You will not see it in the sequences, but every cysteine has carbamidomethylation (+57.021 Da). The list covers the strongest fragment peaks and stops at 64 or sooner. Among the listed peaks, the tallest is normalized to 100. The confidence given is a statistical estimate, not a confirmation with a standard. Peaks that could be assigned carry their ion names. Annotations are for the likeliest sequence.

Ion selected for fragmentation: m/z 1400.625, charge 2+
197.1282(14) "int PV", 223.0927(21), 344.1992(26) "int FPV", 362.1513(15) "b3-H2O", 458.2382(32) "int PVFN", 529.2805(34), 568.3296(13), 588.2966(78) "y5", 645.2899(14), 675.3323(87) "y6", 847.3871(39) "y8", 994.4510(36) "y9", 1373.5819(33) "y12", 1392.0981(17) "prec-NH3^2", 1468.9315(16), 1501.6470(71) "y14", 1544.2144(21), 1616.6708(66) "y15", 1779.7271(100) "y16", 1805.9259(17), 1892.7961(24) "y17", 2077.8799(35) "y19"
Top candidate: MTFPVFNALYDGASEYFGDSPSQEK
Confidence: 0.90
Chemical formula: C127H178N28O42S; Monoisotopic mass: 2799.2374 Da; Bonds covered: 10 of 24; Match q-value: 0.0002; Source protein: Uncharacterized protein (NVIE_013660, A0A060HJZ5); Organism: Nitrososphaera viennensis; Measured neutral mass: 2799.235 Da

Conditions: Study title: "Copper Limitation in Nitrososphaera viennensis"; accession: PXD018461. In terms of species, the sample is from Nitrososphaera viennensis EN76. The sample: strain: EN76; material: cells; treatment: copper limitation (TETA chelator); time: 13 days; extract: TRIzol protein extract. enzyme=trypsin. Measurements were performed with Q Exactive Plus as the instrument. The software merged each recognised isotope cluster into one peak at charge 1.